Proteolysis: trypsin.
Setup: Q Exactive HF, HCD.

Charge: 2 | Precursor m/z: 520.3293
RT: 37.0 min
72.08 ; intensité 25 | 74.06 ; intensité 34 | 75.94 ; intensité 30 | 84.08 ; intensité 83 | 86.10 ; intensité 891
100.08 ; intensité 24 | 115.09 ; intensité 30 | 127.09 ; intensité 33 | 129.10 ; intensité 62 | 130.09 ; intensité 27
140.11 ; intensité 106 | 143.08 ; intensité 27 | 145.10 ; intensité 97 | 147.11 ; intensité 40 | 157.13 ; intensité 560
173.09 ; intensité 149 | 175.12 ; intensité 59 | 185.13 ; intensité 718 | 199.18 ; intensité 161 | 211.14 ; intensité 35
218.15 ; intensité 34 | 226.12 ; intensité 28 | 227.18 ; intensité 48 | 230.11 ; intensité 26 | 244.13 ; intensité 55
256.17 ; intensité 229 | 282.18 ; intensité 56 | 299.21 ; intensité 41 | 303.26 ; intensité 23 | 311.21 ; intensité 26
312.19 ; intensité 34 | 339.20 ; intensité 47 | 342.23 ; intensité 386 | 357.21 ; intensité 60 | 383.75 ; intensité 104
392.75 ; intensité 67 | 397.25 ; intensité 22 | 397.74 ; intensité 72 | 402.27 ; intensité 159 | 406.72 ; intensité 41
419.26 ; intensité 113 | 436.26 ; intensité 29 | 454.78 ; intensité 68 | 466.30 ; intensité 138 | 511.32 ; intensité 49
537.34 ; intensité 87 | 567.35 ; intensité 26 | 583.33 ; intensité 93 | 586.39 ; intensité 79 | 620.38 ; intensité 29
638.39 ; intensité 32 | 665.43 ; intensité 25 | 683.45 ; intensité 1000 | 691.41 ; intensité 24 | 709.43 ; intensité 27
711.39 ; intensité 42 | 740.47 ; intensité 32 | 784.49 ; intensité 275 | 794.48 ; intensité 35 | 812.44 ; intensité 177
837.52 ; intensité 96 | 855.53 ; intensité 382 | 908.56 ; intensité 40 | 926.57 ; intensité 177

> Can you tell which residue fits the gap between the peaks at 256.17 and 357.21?
gap=101.04; residue=threonine (T); residue mass=101.05

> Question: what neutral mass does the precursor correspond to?
Evaluating 2 × (m/z − 1.00728) gives 1038.644 Da.

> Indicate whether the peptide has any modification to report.
Yes, propionylation on K6 and propionylation on K7.

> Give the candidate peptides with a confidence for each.
LAATPK(+56.03)K(+56.03)AK
Estimated probability: 90%

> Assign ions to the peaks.
74.06,T immonium
84.08,K-NH3 immonium
86.10,L/I immonium
115.09,AA-CO internal
129.10,y1-H2O
130.09,y1-NH3
143.08,AA internal
145.10,AT-CO internal
147.11,y1
157.13,a2
173.09,AT internal
185.13,b2
218.15,y2
226.12,AAT-H2O internal
244.13,AAT internal
256.17,b3
282.18,PK(+56.03) internal
339.20,b4-H2O
342.23,y5++
357.21,b4
383.75,y6-H2O++
392.75,y6++
402.27,y3
419.26,y7-H2O++
436.26,b5-H2O
454.78,y8-H2O++
466.30,PK(+56.03)K(+56.03) internal
511.32,p-H2O++
537.34,PK(+56.03)K(+56.03)A internal
567.35,TPK(+56.03)K(+56.03) internal
586.39,y4
620.38,b6-H2O
638.39,b6
683.45,y5
784.49,y6
837.52,y7-H2O
855.53,y7
908.56,y8-H2O
926.57,y8